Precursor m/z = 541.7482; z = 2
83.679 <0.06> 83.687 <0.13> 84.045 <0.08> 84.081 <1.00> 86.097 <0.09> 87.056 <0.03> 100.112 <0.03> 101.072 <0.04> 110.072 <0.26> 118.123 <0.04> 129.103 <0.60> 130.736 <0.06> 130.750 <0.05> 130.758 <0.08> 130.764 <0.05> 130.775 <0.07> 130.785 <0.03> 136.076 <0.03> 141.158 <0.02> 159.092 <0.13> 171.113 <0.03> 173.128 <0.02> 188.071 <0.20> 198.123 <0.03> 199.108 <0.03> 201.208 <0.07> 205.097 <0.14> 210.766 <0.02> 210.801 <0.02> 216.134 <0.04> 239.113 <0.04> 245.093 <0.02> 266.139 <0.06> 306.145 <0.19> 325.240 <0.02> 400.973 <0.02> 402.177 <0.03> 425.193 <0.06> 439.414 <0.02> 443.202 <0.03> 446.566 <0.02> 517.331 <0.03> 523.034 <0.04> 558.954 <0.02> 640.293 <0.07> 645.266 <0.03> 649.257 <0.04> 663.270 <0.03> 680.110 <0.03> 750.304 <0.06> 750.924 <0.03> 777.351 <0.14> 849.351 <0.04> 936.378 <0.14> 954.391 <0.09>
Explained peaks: 205.097: y1 +W, 306.145: y2 +T, 443.202: y3 +H, 954.391: y8, 216.134: b2 +KS, 640.293: b6, 777.351: b7 +H, 425.193: y3-H2O, 849.351: y7-H2O, 936.378: y8-H2O, 198.123: b2-H2O, 199.108: b2-NH3, 402.177: int. YHT, 84.081: imm. K-NH3, 110.072: imm. H, 136.076: imm. Y, 159.092: imm. W
Match: KSSSSYHTW
Probability: 0.99
Lower-ranked matches: none close
Modifications: none
Formula: C48H67N13O16
Error: -0.9 ppm
Backbone bonds with an ion: 5 of 8
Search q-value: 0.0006
From protein: Gem-associated protein 5 (GEMIN5, Q8TEQ6)
Location: 1140-1148
Organism: Homo sapiens
Observed mass: 1081.482 Da

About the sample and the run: organism=Homo sapiens. About 98 million thawed leukemic blasts were snap-frozen. MHC class I peptides were immunopurified and analysed by label-free LC-MS/MS on a Q Exactive HF, mostly in two technical replicates per sample. Experimental condition: material: leukemic blasts; clinical group: acute myeloid leukemia; extract: MHC class I peptides. The peptides were analyzed without enzymatic digestion. The peptides were measured on Q Exactive HF.